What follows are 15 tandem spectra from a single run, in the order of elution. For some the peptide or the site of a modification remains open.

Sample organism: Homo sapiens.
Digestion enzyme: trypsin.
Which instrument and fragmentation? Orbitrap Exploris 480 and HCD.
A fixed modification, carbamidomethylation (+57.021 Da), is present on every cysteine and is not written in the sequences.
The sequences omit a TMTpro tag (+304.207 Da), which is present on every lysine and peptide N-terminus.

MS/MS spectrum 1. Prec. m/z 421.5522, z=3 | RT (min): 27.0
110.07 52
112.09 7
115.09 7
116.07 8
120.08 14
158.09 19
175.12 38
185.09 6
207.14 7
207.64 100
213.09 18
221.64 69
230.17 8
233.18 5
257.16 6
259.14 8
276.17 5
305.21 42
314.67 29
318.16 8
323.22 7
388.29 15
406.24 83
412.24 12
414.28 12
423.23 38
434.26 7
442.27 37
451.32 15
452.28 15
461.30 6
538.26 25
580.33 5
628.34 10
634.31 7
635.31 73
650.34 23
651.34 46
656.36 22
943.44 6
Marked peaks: y1 +R (175.12), y2 +T (276.17), y3 +F (423.23), y4 +D (538.26), y5 +P (635.31), y5++ (318.16), b1 +H (442.27), b1++ (221.64), b2++ +A (257.16), b3 +D (628.34), b3++ (314.67), y1-NH3 (158.09), y2-NH3 (259.14), a1 (414.28), internal DP-CO (185.09), internal DP (213.09), imm H (110.07), imm R-NH3 (112.09), imm F (120.08), whole tag (305.21)
Likeliest peptide: HADPDFTR
Est. probability: 0.99
PTMs: only the fixed ones
Matched intensity: 56%

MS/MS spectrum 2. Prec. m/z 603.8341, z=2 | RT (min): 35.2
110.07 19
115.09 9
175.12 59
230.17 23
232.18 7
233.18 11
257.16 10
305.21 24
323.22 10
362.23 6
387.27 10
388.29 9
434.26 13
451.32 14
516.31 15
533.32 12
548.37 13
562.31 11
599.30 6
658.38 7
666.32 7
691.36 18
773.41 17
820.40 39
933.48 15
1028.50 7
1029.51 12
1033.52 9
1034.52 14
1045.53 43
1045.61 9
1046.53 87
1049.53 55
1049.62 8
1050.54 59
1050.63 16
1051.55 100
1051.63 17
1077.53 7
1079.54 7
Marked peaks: y1 +R (175.12), y3 +IV (387.27), y4 +E (516.31), y6 +QE (773.41), b1 +E (434.26), b2 +Q (562.31), b3 +E (691.36), b4 +E (820.40), b5 +I (933.48), y2-NH3 (257.16), whole tag (305.21)
Likeliest peptide: EQEEIVR
Est. probability: 0.98
PTMs: only the fixed ones
Matched intensity: 28%

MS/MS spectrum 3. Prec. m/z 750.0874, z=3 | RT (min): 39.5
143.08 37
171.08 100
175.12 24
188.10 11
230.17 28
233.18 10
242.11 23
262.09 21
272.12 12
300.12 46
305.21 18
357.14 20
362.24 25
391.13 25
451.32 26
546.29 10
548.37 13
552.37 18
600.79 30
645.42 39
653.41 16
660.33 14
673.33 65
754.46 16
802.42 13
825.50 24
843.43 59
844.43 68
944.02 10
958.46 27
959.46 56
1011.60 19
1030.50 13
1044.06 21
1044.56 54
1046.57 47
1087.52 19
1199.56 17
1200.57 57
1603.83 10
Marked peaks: y1 +K (451.32), y2 +P (548.37), y3 +P (645.42), y17++ (944.02), b1 +G (362.24), b9++ (546.29), b15 (1603.83), b15++ (802.42), whole tag (305.21)
Likeliest peptide: GPSGSASSRPGVSATPPK
Est. probability: 0.90
PTMs: only the fixed ones
Matched intensity: 14%

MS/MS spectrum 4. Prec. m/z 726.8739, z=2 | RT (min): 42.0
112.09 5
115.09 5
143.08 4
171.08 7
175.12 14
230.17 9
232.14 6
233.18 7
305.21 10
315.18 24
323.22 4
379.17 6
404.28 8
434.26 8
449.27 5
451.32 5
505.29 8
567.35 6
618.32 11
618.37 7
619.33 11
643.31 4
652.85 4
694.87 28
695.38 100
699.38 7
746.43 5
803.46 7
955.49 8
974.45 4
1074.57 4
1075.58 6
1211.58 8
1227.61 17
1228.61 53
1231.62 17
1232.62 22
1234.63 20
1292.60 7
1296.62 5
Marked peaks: y1 +R (175.12), y2 +G (232.14), y3 +M(+15.99) (379.17), b1 +E (434.26), b2 +A (505.29), b3 +L (618.37), b4 +Q (746.43), b5 +G (803.46), b8 +VGD (1074.57), y3-CH4SO (315.18), y7-CH4SO (643.31), y10-CH4SO (955.49), precursor-CH4SO++ (694.87), imm R-NH3 (112.09), whole tag (305.21)
Likeliest peptide: EALQGVGDM(+15.99)GR
Est. probability: 0.90
PTMs: oxidation on M9
Matched intensity: 29%

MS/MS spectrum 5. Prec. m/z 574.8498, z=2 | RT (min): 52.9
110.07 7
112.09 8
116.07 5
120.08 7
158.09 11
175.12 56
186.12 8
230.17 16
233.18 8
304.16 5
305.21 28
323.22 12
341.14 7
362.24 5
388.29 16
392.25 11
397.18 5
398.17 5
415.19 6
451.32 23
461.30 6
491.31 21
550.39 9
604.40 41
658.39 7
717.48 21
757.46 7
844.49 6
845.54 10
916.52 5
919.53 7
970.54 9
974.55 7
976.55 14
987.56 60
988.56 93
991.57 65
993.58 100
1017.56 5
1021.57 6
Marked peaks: y1 +R (175.12), y2 +E (304.16), y5 +ILQ (658.39), y6 +V (757.46), b1 +S (392.25), b2 +V (491.31), b3 +I (604.40), b4 +L (717.48), b5 +Q (845.54), y1-NH3 (158.09), y3-NH3 (415.19), imm R-NH3 (112.09), whole tag (305.21)
Likeliest peptide: SVILQER
Est. probability: 0.50
Could also be: SVLLQER [0.50]
Leucine and isoleucine cannot be told apart here.

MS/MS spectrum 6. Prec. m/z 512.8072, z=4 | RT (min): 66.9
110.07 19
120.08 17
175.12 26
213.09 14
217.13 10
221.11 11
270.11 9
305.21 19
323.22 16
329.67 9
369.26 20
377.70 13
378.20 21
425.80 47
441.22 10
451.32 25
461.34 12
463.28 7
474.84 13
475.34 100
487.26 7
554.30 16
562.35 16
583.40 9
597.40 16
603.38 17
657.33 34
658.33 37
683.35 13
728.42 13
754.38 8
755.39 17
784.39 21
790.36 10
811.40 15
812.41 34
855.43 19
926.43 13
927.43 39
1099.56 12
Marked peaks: y1 +R (175.12), y3 +HE (441.22), y3++ (221.11), y4 +L (554.30), y5 +E (683.35), y6 +T (784.39), y7 +A (855.43), y9 +PF (1099.56), b1++ +K (369.26), b2++ +L (425.80), b3++ +V (475.34), b5++ +PF (597.40), imm H (110.07), imm F (120.08), whole tag (305.21)
Likeliest peptide: KLVPFATELHER
Est. probability: 0.99
PTMs: only the fixed ones
Matched intensity: 47%

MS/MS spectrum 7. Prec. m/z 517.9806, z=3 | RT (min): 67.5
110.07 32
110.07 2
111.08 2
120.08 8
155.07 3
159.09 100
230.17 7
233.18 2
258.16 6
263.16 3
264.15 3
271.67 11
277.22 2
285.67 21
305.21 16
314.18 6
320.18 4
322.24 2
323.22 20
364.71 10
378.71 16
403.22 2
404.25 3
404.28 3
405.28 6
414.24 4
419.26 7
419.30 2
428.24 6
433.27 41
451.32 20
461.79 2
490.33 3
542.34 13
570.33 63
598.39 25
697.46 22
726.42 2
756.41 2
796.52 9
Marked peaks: y1 +K (451.32), y2 +F (598.39), y3 +V (697.46), y4 +V (796.52), b1 +Q (433.27), b2 +H (570.33), b2++ (285.67), b3 +W (756.41), b3++ (378.71), b4++ +V (428.24), a1 (405.28), a2 (542.34), imm H (110.07), imm F (120.08), imm W (159.09), whole tag (305.21)
Likeliest peptide: QHWVVFK
Est. probability: 0.99
PTMs: only the fixed ones
Matched intensity: 78%

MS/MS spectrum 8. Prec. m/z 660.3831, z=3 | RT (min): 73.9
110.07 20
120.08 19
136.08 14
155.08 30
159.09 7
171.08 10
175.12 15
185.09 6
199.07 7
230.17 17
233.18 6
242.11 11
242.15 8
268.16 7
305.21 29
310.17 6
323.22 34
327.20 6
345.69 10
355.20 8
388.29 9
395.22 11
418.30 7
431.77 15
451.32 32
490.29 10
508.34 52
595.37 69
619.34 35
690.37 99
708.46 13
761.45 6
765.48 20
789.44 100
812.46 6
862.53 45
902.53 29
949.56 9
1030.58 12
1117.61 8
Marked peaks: y1 +K (451.32), y2 +G (508.34), y3 +S (595.37), y4 +L (708.46), y5 +G (765.48), y6 +P (862.53), y6++ (431.77), y7 +S (949.56), b2 +NA (490.29), b3 +E (619.34), b4 +A (690.37), b5 +V (789.44), b6 +L (902.53), b7 +Q (1030.58), b8 +S (1117.61), a5 (761.45), internal PG (155.08), internal SP (185.09), internal SPG (242.11), internal LQ (242.15), internal PGL (268.16), internal SPGL (355.20), whole tag (305.21)
Likeliest peptide: NAEAVLQSPGLSGK
Est. probability: 0.99
PTMs: only the fixed ones
Matched intensity: 76%

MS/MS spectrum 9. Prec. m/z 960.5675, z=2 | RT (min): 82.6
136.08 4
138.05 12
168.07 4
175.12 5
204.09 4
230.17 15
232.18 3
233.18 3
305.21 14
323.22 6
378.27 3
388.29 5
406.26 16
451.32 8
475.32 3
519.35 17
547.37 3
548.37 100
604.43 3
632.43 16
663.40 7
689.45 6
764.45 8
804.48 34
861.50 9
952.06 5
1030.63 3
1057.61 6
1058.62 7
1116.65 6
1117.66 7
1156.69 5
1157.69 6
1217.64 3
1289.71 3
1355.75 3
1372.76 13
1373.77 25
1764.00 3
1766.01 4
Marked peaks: y1 +K (451.32), y2 +P (548.37), y3 +D (663.40), y4 +T (764.45), y8 (1116.65), b1 +T (406.26), b2 +L (519.35), b3 +L (632.43), b4 +G (689.45), b5 +D (804.48), b6 +G (861.50), b8 +PV (1057.61), b9 +V (1156.69), b11 +TD (1372.76), a1 (378.27), a3 (604.43), precursor-NH3++ (952.06), whole tag (305.21), b8 13C (1058.62), y8 13C (1117.66), b9 13C (1157.69)
Likeliest peptide: TLLGDGPVVTDPK
Est. probability: 0.99
PTMs: only the fixed ones
Matched intensity: 73%

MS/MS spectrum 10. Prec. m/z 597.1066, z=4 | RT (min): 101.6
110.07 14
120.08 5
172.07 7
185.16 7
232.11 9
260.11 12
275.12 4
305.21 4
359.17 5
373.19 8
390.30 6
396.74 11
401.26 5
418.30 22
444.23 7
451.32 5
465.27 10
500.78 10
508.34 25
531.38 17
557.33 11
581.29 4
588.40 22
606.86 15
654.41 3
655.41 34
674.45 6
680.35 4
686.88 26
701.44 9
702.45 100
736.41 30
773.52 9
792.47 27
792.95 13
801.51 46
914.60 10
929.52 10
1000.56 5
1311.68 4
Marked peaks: y1 +K (451.32), y2 +G (508.34), y3 +F (655.41), y4 +H (792.47), y4++ (396.74), y5 +H (929.52), y5++ (465.27), y6 +A (1000.56), y6++ (500.78), y7++ +L (557.33), y8++ +V (606.86), y9++ +C (686.88), y10++ +V (736.41), y11++ +L (792.95), b1 +L (418.30), b2 +L (531.38), b3 +G (588.40), b4 +N (702.45), b5 +V (801.51), b6 +L (914.60), a1 (390.30), a4 (674.45), a5 (773.52), internal GN (172.07), internal VC-CO (232.11), internal VC (260.11), internal HH (275.12), internal VCV (359.17), internal LVC (373.19), internal CVLA (444.23), imm H (110.07), imm F (120.08), whole tag (305.21)
Likeliest peptide: LLGNVLVCVLAHHFGK
Est. probability: 0.99
PTMs: only the fixed ones
Matched intensity: 94%

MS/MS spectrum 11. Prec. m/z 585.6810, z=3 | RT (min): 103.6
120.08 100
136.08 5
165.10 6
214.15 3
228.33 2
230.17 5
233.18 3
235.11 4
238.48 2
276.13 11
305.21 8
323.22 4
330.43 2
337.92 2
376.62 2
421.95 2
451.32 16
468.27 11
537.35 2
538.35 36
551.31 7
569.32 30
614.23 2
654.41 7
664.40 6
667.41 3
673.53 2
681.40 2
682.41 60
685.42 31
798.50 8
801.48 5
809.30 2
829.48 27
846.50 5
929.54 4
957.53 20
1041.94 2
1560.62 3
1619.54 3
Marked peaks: y1 +K (451.32), y2 +S (538.35), y3 +F (685.42), y4 +I (798.50), b1 +Y (468.27), b2 +T (569.32), b3 +L (682.41), b4 +F (829.48), b5 +Q (957.53), y3-H2O (667.41), b2-H2O (551.31), b3-H2O (664.40), a3 (654.41), a4 (801.48), a5 (929.54), internal FS (235.11), internal FQ (276.13), imm F (120.08), imm Y (136.08), whole tag (305.21)
Likeliest peptide: YTLFQIFSK
Est. probability: 0.99
PTMs: only the fixed ones
Matched intensity: 87%

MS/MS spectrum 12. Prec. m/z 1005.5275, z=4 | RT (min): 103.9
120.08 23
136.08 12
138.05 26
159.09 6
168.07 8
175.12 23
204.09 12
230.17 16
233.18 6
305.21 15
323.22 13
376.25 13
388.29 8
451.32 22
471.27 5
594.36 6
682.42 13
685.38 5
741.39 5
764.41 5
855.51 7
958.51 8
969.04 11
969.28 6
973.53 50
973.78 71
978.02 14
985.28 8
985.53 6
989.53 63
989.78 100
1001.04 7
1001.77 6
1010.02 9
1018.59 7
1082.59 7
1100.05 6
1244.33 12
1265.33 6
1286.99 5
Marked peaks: y1 +R (175.12), y6 (682.42), y13++ (685.38), y19++ (1010.02), b1 +A (376.25), b3 +FA (594.36), b4 +M(+15.99) (741.39), b7 +IID (1082.59), b12++ (1001.04), y19-CH4SO++ (978.02), b7-CH4SO (1018.59), precursor-CH4SO++++ (989.53), imm F (120.08), whole tag (305.21), precursor-CH4SO++++ 13C (989.78)
Likeliest peptide: AFAM(+15.99)IIDKLEEDINSSM(+15.99)TNSTAASRPPVTLR
Est. probability: 0.90
PTMs: oxidation on M4 and oxidation on M17
Matched intensity: 48%

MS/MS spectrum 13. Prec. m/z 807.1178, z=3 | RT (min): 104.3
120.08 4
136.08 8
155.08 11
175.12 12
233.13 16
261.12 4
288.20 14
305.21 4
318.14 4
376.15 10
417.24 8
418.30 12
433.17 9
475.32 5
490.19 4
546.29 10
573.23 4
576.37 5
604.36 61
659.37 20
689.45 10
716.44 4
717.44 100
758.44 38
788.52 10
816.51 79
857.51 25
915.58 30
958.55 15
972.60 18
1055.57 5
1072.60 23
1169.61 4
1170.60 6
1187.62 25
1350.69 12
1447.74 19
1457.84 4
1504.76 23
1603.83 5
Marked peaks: y1 +R (175.12), y2 +L (288.20), y3 +E (417.24), y4 +E (546.29), y5 +L (659.37), y6 +V (758.44), y7 +V (857.51), y8 +T (958.55), y9 +N (1072.60), y10 +D (1187.62), y11 +Y (1350.69), y12 +P (1447.74), y13 +G (1504.76), y14 +V (1603.83), b1 +L (418.30), b2 +G (475.32), b3 +E (604.36), b4 +L (717.44), b5 +V (816.51), b6 +V (915.58), b7 +G (972.60), y9-NH3 (1055.57), y10-H2O (1169.61), y10-NH3 (1170.60), a3 (576.37), a4 (689.45), a5 (788.52), internal GP (155.08), internal PY-CO (233.13), internal PY (261.12), internal GPY (318.14), internal PYD (376.15), internal GPYD (433.17), internal PYDN (490.19), imm Y (136.08), whole tag (305.21)
Likeliest peptide: LGELVVGPYDNTVVLEELR
Est. probability: 0.99
PTMs: only the fixed ones
Matched intensity: 98%

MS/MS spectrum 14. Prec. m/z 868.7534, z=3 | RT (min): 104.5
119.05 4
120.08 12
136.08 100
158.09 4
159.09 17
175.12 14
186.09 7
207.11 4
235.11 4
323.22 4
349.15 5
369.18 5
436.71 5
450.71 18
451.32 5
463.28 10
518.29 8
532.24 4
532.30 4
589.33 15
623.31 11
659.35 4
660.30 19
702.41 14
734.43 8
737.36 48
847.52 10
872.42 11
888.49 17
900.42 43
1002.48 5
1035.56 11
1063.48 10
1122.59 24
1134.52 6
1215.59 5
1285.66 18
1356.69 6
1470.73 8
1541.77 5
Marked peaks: y1 +R (175.12), y4 +TIE (518.29), y5 +A (589.33), y6 +L (702.41), y7 +W (888.49), y8 +F (1035.56), y9 +S (1122.59), y10 +Y (1285.66), y11 +A (1356.69), y12 +N (1470.73), y13 +A (1541.77), b2 +GT (463.28), b3 +C (623.31), b4 +N (737.36), b5 +Y (900.42), b6 +Y (1063.48), b7 +A (1134.52), y1-NH3 (158.09), a5 (872.42), internal AN (186.09), internal YA-CO (207.11), internal YA (235.11), internal YAN (349.15), imm F (120.08), imm Y (136.08), imm W (159.09)
Likeliest peptide: GTCNYYANAYSFWLATIER
Est. probability: 0.99
PTMs: only the fixed ones
Matched intensity: 81%

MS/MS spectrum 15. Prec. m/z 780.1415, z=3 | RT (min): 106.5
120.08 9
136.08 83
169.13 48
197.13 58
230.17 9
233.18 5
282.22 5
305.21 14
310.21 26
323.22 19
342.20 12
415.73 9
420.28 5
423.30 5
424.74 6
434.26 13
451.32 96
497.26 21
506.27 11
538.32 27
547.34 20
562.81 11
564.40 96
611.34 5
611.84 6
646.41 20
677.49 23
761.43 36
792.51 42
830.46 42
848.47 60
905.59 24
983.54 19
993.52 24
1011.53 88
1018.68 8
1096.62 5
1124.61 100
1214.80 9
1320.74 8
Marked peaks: y1 +K (451.32), y2 +I (564.40), y3 +I (677.49), y4 +D (792.51), y5 +L (905.59), y6 +I (1018.68), y8 +PV (1214.80), b1 +E (434.26), b2 +I (547.34), b3 +V (646.41), b4 +D (761.43), b5 +S (848.47), b6 +Y (1011.53), b7 +L (1124.61), b9 +PV (1320.74), b5-H2O (830.46), b6-H2O (993.52), a6 (983.54), a7 (1096.62), internal PV-CO (169.13), internal PV (197.13), internal LPV (310.21), internal ILD (342.20), internal LPVI (423.30), internal PVILD (538.32), imm Y (136.08), whole tag (305.21)
Likeliest peptide: EIVDSYLPVILDIIK
Est. probability: 0.99
PTMs: only the fixed ones
Matched intensity: 89%